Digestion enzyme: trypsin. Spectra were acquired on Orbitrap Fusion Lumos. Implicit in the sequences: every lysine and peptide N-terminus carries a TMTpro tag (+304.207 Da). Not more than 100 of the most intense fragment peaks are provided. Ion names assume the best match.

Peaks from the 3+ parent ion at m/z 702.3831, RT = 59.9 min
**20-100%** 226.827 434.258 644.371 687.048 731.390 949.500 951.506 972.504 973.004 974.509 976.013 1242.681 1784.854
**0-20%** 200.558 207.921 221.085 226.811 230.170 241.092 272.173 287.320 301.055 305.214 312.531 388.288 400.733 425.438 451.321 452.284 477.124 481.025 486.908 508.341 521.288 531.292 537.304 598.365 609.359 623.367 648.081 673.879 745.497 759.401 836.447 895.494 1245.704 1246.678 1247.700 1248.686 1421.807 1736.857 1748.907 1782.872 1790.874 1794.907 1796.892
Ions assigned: 731.390: b7 2+; 644.371: y6; 434.258: b1; 836.447: y12 2+; 305.214: intact tag; 521.288: b2; 759.401: y7; 673.879: b6 2+; 609.359: b5 2+; 1421.807: y10; 531.292: y5
Assignment: ESYTKEDLLAS[Formyl]GR
Confidence: 85%
PTMs: formylation on S11 | Formula: C79[13C]14H151N19[15N]4O31 | Theoretical neutral mass: 2104.1297 Da | Error: -1.1 ppm | Intensity explained: 20% | Bond coverage: 7 of 12 | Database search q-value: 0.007